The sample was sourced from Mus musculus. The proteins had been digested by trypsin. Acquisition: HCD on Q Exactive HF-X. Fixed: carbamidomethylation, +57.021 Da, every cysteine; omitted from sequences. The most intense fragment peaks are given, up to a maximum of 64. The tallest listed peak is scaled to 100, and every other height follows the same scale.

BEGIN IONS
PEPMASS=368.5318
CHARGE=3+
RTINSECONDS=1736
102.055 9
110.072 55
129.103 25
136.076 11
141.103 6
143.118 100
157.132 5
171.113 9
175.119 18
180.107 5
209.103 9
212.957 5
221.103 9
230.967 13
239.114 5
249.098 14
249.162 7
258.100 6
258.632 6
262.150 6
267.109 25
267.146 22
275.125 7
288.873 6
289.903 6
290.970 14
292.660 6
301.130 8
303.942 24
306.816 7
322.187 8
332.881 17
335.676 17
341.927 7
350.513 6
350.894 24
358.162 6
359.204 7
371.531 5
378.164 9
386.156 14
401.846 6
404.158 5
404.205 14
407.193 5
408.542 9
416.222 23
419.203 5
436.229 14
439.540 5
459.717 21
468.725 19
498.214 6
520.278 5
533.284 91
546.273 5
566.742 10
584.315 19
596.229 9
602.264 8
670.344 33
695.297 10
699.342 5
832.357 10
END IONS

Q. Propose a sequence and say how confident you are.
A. LYKDPAGPSR
Confidence: 0.99
Lower-ranked matches: none

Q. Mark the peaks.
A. 136.076 immonium Y, 175.119 y1, 180.107 y3^2, 249.162 a2, 262.150 y2, 292.660 y6^2, 335.676 b6-18^2, 359.204 y3, 416.222 y4, 520.278 b4, 584.315 y6, 699.342 y7

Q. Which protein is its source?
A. E3 ubiquitin-protein ligase HECTD3 (Hectd3, Q3U487), residues 51 to 60.

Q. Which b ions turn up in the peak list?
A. b4.

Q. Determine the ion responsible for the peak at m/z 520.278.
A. The ion b4 accounts for m/z 520.278: the first 4 residues (LYKD), charge 1+.